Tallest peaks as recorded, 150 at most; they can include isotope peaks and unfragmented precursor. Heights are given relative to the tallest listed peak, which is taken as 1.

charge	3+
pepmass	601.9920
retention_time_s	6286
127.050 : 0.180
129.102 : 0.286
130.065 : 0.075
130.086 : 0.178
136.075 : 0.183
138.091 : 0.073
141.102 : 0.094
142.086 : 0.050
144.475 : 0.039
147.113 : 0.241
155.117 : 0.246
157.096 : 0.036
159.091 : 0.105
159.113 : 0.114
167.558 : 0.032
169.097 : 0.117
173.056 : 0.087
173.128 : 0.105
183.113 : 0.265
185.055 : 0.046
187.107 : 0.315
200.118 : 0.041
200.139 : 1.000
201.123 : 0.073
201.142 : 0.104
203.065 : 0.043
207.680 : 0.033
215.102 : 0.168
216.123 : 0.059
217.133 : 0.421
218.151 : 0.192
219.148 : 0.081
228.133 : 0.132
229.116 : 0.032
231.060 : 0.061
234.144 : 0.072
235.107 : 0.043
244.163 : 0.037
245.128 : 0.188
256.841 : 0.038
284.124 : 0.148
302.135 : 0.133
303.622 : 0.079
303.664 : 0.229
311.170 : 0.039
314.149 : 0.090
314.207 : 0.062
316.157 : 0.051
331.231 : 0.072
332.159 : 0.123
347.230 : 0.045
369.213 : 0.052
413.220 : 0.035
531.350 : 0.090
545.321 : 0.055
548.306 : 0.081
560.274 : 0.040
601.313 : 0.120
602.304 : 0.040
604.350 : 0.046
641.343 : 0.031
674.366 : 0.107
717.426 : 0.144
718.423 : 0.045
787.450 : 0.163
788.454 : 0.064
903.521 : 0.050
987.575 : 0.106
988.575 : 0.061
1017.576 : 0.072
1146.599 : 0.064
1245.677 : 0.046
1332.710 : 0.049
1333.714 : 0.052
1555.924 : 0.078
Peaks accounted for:
147.113	y1
218.151	y2
331.231	y3
531.350	y5
717.426	y6
903.521	y7
1017.576	y8
1146.599	y9
1245.677	y10
1332.710	y11
228.133	b2
129.102	y1-H2O
130.086	y1-NH3
201.123	y2-NH3
314.207	y3-NH3
200.139	a2
314.149	PFS-H2O internal
332.159	PFS internal
159.091	immonium W
201.142	a2 M+1
1333.714	y11 M+1
Match: NLPFSVENK(cm)WSLLAK (leaning)
Measured neutral mass: 1802.954 Da

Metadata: The study's record names Caenorhabditis elegans and Homo sapiens. Enzyme used for proteolysis: trypsin. Instrument: Q Exactive HF; fragmentation: HCD.